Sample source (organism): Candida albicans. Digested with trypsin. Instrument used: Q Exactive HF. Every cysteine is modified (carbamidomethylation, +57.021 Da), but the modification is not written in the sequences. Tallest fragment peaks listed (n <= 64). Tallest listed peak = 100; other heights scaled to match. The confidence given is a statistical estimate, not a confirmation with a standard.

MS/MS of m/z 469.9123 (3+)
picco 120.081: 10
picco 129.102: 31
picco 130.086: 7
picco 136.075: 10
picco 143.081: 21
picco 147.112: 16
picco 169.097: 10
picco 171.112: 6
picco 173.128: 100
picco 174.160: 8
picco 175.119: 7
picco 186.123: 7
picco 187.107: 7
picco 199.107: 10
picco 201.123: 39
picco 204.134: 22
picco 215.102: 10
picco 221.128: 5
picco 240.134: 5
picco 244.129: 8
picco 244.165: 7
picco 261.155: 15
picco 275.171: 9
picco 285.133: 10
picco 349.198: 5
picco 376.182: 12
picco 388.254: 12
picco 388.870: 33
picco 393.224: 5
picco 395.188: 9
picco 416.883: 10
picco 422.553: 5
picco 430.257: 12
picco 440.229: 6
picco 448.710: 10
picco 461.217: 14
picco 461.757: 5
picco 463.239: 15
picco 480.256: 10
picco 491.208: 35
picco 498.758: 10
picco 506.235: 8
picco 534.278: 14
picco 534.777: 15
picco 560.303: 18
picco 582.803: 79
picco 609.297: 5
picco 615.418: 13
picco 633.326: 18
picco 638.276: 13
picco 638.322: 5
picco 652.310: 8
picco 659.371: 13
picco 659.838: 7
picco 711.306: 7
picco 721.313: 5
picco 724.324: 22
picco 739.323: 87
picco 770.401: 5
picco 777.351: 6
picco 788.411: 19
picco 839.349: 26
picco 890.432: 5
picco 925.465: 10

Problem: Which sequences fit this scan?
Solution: AATPAAHEVGDLAGK, probability 99%

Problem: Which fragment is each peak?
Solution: 129.102 y1-18, 130.086 y1-17, 143.081 b2, 147.112 y1, 186.123 y2-18, 187.107 y2-17, 204.134 y2, 240.134 internal PAA, 244.129 b3, 275.171 y3, 388.254 y4, 388.870 y12^3, 422.553 y13^3, 463.239 y9^2, 498.758 y10^2, 506.235 internal PAAHE, 534.278 y11^2, 534.777 y11^2 iso1, 560.303 y6, 582.803 y12^2, 633.326 y13^2, 659.371 y7, 659.838 y14-18^2, 770.401 y8-18, 788.411 y8, 925.465 y9